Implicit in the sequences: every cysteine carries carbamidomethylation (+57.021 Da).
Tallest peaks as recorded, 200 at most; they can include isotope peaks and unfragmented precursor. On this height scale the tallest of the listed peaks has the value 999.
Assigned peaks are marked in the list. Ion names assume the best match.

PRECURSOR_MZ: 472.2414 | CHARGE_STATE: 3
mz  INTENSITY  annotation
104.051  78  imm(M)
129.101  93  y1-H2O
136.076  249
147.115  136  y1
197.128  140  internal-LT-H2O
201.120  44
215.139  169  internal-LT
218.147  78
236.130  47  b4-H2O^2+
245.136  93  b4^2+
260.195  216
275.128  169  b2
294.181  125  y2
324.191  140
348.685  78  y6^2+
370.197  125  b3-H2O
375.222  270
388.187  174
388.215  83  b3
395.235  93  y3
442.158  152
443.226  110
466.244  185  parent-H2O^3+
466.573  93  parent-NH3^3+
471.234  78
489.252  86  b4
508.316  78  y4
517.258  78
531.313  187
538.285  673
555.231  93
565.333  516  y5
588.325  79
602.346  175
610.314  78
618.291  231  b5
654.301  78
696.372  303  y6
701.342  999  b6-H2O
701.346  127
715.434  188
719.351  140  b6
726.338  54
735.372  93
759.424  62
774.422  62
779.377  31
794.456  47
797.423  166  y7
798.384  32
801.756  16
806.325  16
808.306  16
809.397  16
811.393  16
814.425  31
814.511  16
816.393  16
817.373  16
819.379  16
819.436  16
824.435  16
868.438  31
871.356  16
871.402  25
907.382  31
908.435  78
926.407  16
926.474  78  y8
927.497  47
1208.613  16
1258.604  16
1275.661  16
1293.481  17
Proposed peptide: HHLTETMGLTFK
Assignment confidence: firm, 99%
Modified residues: none | Chemical formula: C63H99N17O18S | Mass error: -3.6 ppm | Order not shown by the fragments: none

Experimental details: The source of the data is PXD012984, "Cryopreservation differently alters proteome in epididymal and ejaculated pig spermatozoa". The sample comes from Sus scrofa domesticus. The study compares the proteome of fresh and frozen-thawed boar spermatozoa taken from the cauda epididymis and from the ejaculate of the same boars, which differ in how well they survive freezing. Four sperm sources (fresh and frozen-thawed, epididymal and ejaculated) were quantified by SWATH with three technical replicates each. Sperm pellets extracted in urea/thiourea/CHAPS buffer, cleaned by 1D SDS-PAGE, in-gel trypsin digestion; nanoLC C18 180 min gradient on TripleTOF 5600, data-dependent acquisition for the spectral library and SWATH for quantification. Sample details: material: spermatozoa. The digesting enzyme was trypsin. Instrument | TripleTOF 5600.